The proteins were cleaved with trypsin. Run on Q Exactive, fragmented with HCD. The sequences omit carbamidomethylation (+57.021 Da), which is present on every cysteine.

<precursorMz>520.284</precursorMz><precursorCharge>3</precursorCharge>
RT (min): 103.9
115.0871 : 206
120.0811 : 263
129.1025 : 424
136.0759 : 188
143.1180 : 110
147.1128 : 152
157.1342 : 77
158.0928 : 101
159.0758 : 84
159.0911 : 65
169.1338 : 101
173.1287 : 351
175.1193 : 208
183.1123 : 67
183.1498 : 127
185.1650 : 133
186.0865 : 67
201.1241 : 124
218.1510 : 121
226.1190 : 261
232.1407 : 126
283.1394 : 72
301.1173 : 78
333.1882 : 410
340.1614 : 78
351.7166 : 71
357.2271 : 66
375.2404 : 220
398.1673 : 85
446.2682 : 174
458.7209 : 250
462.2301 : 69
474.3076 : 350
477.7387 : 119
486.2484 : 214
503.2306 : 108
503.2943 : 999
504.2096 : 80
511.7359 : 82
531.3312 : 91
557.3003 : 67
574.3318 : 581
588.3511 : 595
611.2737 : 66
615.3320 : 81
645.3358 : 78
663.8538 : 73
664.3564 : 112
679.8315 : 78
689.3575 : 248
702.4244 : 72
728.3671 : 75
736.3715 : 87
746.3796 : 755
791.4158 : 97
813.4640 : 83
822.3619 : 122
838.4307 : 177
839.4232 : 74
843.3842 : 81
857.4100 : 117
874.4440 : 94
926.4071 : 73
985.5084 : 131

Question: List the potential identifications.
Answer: KFVVGGPQGDAGLTGR
Est. probability: 99%
Alternatives: none close

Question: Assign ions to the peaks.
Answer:
- y1, 175.1193
- y2, 232.1407
- y3, 333.1882
- y4, 446.2682
- y5, 503.2943
- y6, 574.3318
- y7, 689.3575
- y8, 746.3796
- y9, 874.4440
- y10²⁺, 486.2484
- b3, 375.2404
- b4, 474.3076
- b5, 531.3312
- b6, 588.3511
- b8, 813.4640
- b10, 985.5084
- b14²⁺, 664.3564
- y1-NH3, 158.0928
- y6-NH3, 557.3003
- y8-H2O, 728.3671
- y9-NH3, 857.4100
- y10-NH3²⁺, 477.7387
- b3-H2O, 357.2271
- TG internal, 159.0758
- QG internal, 186.0865
- PQ internal, 226.1190
- GPQ internal, 283.1394
- QGD internal, 301.1173
- GGPQ internal, 340.1614
- PQGD internal, 398.1673
- imm. F, 120.0811

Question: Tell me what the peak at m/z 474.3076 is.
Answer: The ion observed at m/z 474.3076 is b4. It represents the first 4 residues (KFVV), charge 1+.

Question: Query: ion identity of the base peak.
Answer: For m/z 503.2943, the assignment is y5: the last 5 residues (GLTGR), charge 1+.

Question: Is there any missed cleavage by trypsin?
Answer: 1 in total, after K1.